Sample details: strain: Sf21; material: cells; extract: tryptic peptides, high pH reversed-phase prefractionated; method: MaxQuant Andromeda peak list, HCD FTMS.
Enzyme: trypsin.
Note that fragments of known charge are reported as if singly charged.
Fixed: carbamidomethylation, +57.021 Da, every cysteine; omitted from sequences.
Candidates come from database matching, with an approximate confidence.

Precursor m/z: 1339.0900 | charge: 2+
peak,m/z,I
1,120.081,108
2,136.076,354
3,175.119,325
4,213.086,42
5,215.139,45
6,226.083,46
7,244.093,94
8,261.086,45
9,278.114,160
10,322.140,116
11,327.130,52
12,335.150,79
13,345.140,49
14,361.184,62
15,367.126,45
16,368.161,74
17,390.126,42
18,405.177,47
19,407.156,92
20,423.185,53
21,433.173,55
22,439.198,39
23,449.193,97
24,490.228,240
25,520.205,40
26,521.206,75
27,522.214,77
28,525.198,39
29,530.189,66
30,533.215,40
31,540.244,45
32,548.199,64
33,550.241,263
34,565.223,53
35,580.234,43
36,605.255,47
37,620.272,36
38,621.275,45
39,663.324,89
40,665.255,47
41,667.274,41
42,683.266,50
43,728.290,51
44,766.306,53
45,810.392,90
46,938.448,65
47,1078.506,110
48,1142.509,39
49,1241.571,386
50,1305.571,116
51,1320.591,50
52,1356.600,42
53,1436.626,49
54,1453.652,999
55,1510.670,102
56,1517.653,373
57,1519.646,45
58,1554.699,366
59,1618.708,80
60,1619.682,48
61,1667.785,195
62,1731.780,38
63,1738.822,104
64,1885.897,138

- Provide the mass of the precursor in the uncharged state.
  Using (m/z − 1.00728) × 2, the mass is 2676.165 Da.

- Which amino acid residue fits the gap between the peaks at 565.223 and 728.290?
  Taking the difference yields 163.067, in agreement with tyrosine (Y), residue mass 163.063.

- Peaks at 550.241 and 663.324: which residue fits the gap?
  The spacing comes out at 113.083. That corresponds to leucine or isoleucine (L/I), residue mass 113.084.

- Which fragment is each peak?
  y1 at 175.12; y2 at 335.15; y3 at 449.19; y4 at 550.24; y5 at 663.32; y6 at 810.39; y7 at 938.45; y9 at 1142.51; y10 at 1305.57; y12 at 1517.65; y13 at 1618.71; y14 at 1731.78; b2 at 278.11; b3 at 407.16; b5 at 565.22; b6 at 728.29; y4-17 at 533.22; y9-64 at 1078.51; y10-64 at 1241.57; y11-64 at 1356.60; y12-64 at 1453.65; y13-64 at 1554.70; y14-64 at 1667.79; y15-64 at 1738.82; y16-64 at 1885.90; b2-17 at 261.09; b3-17 at 390.13; b5-17 at 548.20; internal-TGY at 322.14; internal-NET-18 at 327.13; internal-NET at 345.14; internal-GYF at 368.16; internal-PDYG at 433.17; internal-GYFA at 439.20; imm. F at 120.08; imm. Y at 136.08

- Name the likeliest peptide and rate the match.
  {"YNETGYFALTPDYGM[+15.9949]QFITNCR": 0.99}

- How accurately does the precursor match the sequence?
  Calc. m/z 1339.0885, error +1.1 ppm.

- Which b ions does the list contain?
  b2, b3, b5 and b6.